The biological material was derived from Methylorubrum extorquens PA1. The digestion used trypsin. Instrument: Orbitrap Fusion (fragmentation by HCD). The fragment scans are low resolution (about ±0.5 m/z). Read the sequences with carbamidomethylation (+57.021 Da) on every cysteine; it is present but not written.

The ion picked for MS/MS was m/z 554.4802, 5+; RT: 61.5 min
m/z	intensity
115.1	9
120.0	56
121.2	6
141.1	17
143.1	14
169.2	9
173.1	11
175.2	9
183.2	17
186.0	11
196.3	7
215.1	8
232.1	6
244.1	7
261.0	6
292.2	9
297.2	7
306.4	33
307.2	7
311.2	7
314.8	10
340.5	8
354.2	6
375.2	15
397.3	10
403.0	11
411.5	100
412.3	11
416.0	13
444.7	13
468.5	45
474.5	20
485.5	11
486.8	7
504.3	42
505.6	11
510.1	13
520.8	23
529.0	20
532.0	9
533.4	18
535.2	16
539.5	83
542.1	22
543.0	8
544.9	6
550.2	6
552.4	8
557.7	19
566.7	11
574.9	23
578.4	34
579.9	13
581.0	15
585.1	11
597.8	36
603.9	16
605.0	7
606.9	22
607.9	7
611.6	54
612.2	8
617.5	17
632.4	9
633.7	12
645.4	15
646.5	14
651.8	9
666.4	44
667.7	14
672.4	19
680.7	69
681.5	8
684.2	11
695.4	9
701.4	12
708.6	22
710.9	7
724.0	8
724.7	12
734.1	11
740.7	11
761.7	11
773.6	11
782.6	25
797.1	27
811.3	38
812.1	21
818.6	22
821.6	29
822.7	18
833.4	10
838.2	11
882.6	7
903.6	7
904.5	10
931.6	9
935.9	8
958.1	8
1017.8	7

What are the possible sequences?
VTCADRDLHSGFFGGAAANPIHVLSR (prob. 0.99)

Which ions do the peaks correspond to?
imm F (120.0), y1 (175.2), y5++ (306.4), y7++ (411.5), y8++ (468.5), y4 (474.5), y9++ (504.3), y10++ (539.5), b10++ (578.4), y5 (611.6), b12++ (680.7), y6 (724.7), b14++ (782.6), b15++ (811.3), b7 (818.6), y7 (821.6), y7 M+1 (822.7), a8 (903.6), b8 (931.6)

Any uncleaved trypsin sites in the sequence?
1 missed: after R6.